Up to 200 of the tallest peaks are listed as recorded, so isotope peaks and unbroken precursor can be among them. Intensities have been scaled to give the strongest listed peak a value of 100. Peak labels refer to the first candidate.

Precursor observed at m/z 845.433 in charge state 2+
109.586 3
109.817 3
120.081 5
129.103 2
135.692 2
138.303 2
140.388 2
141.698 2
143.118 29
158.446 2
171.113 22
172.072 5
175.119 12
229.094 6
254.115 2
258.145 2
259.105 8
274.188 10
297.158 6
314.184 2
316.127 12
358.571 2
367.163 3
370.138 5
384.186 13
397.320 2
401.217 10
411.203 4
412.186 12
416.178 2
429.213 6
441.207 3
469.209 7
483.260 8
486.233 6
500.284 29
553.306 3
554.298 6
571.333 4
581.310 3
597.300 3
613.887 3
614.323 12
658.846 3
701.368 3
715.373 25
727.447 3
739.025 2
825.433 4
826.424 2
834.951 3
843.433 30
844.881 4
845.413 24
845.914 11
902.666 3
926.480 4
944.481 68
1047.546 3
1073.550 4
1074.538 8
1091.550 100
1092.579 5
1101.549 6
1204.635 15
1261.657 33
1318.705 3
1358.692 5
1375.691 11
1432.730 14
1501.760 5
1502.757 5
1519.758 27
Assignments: 120.081 -> imm(F) | 143.118 -> a2 | 171.113 -> b2 | 172.072 -> int GN | 175.119 -> y1 | 229.094 -> int GNG | 258.145 -> b3 | 259.105 -> int SGN | 274.188 -> y2 | 297.158 -> b4-H2O | 316.127 -> int SGNG | 401.217 -> a5 | 411.203 -> b5-H2O | 412.186 -> b5-NH3 | 429.213 -> b5 | 441.207 -> int QTNP | 469.209 -> b6-NH3 | 483.260 -> y4-NH3 | 486.233 -> b6 | 500.284 -> y4 | 581.310 -> b7-H2O | 597.300 -> y5-NH3 | 614.323 -> y5 | 715.373 -> y6 | 843.433 -> y7 | 944.481 -> y8 | 1091.550 -> y9 | 1204.635 -> y10 | 1261.657 -> y11 | 1375.691 -> y12 | 1432.730 -> y13 | 1519.758 -> y14
Peptide call: AVSGNGLFTQTNPEVR (very high)
Chemical formula: C72H116N22O25 | Intensity explained: 76% | Cleavage: one end was not made by the enzyme | Stretches of unproven order: A1-V2, P13-E14

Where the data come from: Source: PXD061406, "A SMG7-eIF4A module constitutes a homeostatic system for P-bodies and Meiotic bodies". Sample species: Arabidopsis thaliana. Enzyme used for proteolysis: trypsin. Acquired on LTQ Orbitrap Elite with HCD.